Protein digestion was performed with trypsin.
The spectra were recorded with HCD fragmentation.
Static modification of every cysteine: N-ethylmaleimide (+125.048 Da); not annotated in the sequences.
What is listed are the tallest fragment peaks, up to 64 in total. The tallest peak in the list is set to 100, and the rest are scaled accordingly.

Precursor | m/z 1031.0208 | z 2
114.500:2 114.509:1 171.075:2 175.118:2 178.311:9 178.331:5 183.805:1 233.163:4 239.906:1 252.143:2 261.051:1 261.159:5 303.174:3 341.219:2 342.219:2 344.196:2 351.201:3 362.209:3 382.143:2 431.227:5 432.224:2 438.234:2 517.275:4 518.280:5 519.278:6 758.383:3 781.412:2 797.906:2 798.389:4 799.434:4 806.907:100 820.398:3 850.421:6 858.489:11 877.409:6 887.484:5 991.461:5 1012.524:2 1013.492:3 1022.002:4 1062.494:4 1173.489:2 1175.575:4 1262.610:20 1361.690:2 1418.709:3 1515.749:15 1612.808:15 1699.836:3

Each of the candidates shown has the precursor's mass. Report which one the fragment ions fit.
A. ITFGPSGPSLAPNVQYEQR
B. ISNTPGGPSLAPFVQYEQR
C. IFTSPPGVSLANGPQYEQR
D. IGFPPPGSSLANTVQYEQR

C; IFTSPPGVSLANGPQYEQR.

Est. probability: 99%
Annotated peaks: {"y1": 175.118, "y2": 303.174, "y3": 432.224, "y6": 820.398, "y7": 877.409, "y8": 991.461, "y9": 1062.494, "y10": 1175.575, "y11": 1262.610, "y12": 1361.690, "y13": 1418.709, "y14": 1515.749, "y14++": 758.383, "y15": 1612.808, "y15++": 806.907, "y16": 1699.836, "y16++": 850.421, "b2": 261.159, "b3": 362.209, "b8": 799.434, "y15-H2O++": 797.906, "y15-NH3++": 798.389, "b3-H2O": 344.196, "b4-H2O": 431.227, "b8-H2O": 781.412, "a2": 233.163, "precursor-H2O++": 1022.002, "int. PPGV": 351.201, "int. PPGVS": 438.234}